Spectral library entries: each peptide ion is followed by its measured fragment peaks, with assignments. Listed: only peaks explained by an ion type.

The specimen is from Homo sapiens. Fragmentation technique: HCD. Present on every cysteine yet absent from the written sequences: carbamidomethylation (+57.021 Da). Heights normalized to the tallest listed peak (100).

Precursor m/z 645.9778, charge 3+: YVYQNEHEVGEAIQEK
m/z 129.103, Int. 19 y1-18
m/z 136.077, Int. 100 imm. Y
m/z 235.145, Int. 98 a2
m/z 258.109, Int. 9 int QE
m/z 258.146, Int. 10 y2-18
m/z 263.140, Int. 18 b2
m/z 276.157, Int. 7 y2
m/z 292.131, Int. 9 int YQ
m/z 386.206, Int. 10 y3-18
m/z 387.189, Int. 12 y3-17
m/z 404.218, Int. 8 y3
m/z 570.295, Int. 9 y10^2+
m/z 588.338, Int. 8 y5
m/z 691.835, Int. 14 y12^2+
m/z 747.355, Int. 18 y13-17^2+
m/z 774.403, Int. 17 y7
m/z 828.886, Int. 10 y14-17^2+
m/z 837.396, Int. 78 y14^2+
m/z 873.465, Int. 12 y8
m/z 886.934, Int. 10 y15^2+
m/z 1002.502, Int. 12 y9
m/z 1139.580, Int. 10 y10
Confidence in the match: confident

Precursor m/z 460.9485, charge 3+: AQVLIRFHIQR
m/z 110.072, Int. 1 imm. H
m/z 172.109, Int. 1 a2
m/z 175.120, Int. 9 y1
m/z 183.077, Int. 14 b2-17
m/z 185.166, Int. 2 int VL-28
m/z 200.104, Int. 22 b2
m/z 213.161, Int. 2 int VL
m/z 286.151, Int. 2 y2-17
m/z 299.173, Int. 3 b3
m/z 303.179, Int. 2 y2
m/z 416.263, Int. 4 y3
m/z 420.237, Int. 2 y6-17^2+
m/z 428.750, Int. 4 y6^2+
m/z 476.780, Int. 3 y7-17^2+
m/z 482.348, Int. 1 int VLIR
m/z 485.293, Int. 15 y7^2+
m/z 533.323, Int. 4 y8-17^2+
m/z 541.835, Int. 49 y8^2+
m/z 553.324, Int. 3 y4
m/z 582.857, Int. 6 y9-17^2+
m/z 591.370, Int. 100 y9^2+
m/z 646.886, Int. 29 y10-17^2+
m/z 655.399, Int. 8 y10^2+
m/z 700.392, Int. 5 y5
m/z 839.467, Int. 3 y6-17
m/z 952.552, Int. 3 y7-17
Confidence in the match: confident